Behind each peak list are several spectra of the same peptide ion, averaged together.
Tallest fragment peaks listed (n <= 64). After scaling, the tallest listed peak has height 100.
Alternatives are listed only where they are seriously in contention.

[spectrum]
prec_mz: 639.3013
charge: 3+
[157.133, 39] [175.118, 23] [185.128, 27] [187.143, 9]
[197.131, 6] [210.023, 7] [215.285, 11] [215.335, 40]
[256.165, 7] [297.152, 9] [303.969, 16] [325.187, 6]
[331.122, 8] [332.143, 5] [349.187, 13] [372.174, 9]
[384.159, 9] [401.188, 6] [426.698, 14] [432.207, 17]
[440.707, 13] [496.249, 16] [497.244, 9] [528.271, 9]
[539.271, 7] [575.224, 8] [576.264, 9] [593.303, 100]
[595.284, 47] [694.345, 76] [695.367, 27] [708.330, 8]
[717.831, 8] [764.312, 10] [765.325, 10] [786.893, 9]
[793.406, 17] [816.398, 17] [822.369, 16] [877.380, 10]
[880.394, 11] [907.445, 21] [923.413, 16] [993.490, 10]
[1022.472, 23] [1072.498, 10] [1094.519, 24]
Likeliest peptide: DN[Deamidated]NHRELLTNDPFSSR
Certainty: 60%
Could also be: DNN[Deamidated]HRELLTNDPFSSR - 35%
The doubt is over which residue is modified.
Protein match: Uncharacterized lipoprotein YbjP (ybjP, P75818) | Protein positions: 81-96
Matched peaks (first sequence):
y1	175.118
y5^2	297.152
int(TND)	331.122
y3	349.187
b6^2	384.159
b7^2	440.707
y4	496.249
b8^2	497.244
b9-NH3^2	539.271
y5-NH3	576.264
y5	593.303
y6	708.330
y7	822.369
b7	880.394
y8	923.413
b8	993.490
b9	1094.519

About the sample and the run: The sample was prepared from Escherichia coli. The method of fragmentation was HCD.